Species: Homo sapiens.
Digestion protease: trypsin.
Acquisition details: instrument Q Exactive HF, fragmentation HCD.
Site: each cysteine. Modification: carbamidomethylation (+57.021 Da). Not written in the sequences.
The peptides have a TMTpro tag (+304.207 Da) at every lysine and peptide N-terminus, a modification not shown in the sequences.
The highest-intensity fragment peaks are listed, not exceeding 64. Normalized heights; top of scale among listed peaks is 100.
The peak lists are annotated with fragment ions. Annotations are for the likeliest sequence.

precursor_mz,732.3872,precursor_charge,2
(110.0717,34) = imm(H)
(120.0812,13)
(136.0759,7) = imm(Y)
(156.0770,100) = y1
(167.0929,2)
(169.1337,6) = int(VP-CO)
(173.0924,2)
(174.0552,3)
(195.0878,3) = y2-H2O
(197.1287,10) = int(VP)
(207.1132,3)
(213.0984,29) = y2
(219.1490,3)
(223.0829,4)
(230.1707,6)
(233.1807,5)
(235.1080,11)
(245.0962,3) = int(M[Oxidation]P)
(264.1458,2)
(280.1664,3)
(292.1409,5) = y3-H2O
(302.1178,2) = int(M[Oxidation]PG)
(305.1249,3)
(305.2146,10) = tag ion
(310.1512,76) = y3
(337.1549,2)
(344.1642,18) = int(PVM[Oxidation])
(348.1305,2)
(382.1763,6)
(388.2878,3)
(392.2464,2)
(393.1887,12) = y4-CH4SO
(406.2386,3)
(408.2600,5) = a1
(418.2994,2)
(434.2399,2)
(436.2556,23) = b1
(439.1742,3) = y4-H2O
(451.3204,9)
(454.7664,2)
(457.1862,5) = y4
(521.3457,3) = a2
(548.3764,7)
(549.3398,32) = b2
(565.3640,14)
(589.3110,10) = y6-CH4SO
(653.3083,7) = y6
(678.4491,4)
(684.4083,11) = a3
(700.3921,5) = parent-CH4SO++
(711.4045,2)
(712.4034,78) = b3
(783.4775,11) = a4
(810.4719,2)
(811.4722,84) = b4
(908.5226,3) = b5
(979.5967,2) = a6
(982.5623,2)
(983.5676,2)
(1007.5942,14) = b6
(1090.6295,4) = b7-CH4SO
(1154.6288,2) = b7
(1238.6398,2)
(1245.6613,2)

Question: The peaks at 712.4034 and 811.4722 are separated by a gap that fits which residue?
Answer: Between the peaks lies a gap of 99.0688, matching valine (V), for which the residue mass is 99.0684.

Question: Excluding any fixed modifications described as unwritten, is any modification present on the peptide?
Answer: Yes, this peptide has oxidation on M7.

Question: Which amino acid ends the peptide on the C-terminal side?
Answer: Residue: histidine (H).

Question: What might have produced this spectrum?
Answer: MLYVPVM[Oxidation]PGH (0.99)